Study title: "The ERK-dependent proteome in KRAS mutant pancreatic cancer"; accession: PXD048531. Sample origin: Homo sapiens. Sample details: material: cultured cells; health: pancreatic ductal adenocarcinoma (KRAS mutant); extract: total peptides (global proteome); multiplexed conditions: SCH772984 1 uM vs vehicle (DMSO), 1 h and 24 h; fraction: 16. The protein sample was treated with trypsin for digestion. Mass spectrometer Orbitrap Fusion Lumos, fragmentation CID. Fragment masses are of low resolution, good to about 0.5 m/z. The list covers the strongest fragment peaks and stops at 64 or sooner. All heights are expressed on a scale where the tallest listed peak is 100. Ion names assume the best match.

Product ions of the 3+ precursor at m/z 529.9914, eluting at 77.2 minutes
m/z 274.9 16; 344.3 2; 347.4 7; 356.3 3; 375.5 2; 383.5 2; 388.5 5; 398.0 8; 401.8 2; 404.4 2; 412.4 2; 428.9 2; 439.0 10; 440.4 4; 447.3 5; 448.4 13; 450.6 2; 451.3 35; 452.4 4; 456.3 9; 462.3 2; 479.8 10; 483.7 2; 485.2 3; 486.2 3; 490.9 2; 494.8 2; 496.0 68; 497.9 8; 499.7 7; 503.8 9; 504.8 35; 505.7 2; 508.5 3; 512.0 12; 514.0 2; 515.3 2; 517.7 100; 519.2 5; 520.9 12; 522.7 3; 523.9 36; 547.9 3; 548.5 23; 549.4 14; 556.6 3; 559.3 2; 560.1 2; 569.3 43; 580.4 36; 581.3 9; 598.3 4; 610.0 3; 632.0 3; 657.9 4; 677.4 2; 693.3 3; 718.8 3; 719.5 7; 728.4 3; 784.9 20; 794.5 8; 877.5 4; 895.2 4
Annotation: 398.0 -> y4²⁺ or b4²⁺, 448.4 -> b5²⁺, 451.3 -> y1, 452.4 -> y1+i, 496.0 -> b6-H2O²⁺, 504.8 -> b6²⁺, 523.9 -> prec-H2O³⁺, 569.3 -> b7²⁺, 580.4 -> y2, 581.3 -> y2+i, 693.3 -> y3
Candidates:
* (+304.21)-QTFITLEK(+304.21) | 0.90
Mods: a TMTpro tag on the N-terminus and a TMTpro tag on K8; Elemental formula: C61[13C]14H124N12[15N]4O20; Calculated monoisotopic mass: 1586.9529 Da; Backbone bonds with an ion: 3 of 7; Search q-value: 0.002; Protein match: Telomere-associated protein RIF1 (RIF1, Q5UIP0); Protein positions: 1219-1226; Species: Homo sapiens; Precursor neutral mass: 1586.952 Da; Residues whose order the peaks leave open: Q1-T5